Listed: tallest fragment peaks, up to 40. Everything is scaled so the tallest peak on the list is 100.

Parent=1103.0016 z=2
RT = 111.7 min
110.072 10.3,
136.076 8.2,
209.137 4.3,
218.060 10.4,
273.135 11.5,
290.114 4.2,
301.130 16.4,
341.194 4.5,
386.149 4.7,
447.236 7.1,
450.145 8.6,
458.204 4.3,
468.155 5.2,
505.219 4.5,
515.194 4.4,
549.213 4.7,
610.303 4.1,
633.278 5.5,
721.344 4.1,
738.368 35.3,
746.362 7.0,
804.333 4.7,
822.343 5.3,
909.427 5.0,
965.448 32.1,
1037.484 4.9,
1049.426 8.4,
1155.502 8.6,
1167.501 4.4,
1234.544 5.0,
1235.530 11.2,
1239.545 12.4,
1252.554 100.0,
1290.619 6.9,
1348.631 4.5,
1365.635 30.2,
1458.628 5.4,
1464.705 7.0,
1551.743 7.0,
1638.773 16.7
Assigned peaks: 1252.554 y11; 738.368 y6; 1365.635 y12; 1638.773 y15; 301.130 WN internal; 273.135 WN-CO internal; 1235.530 y11-NH3; 218.060 b2; 110.072 immonium H; 450.145 b4-H2O; 1155.502 y10; 136.076 immonium Y; 1551.743 y14; 1464.705 y13; 822.343 b8-H2O; 468.155 b4; 1234.544 y11-H2O; 549.213 b5-H2O; 386.149 PGC(cam)A internal; 341.194 y3; 515.194 PGC(cam)AE internal; 721.344 y6-NH3
Proposed sequence: GC(cam)YSVSSVLPGC(cam)AEPWNHGK 99%
Chemical formula: C95H141N27O30S2; Monoisotopic mass: 2203.9779 Da; Precursor error: +4.9 ppm; Intensity explained: 71%; Observed mass: 2203.989 Da

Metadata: The sample analysed here came from Homo sapiens. Sample conditions: material: stimulated saliva; extract: LysC and trypsin digest; method: nano-LC C18 reversed phase, Q Exactive HF, top12 DDA HCD. Fragmentation by HCD.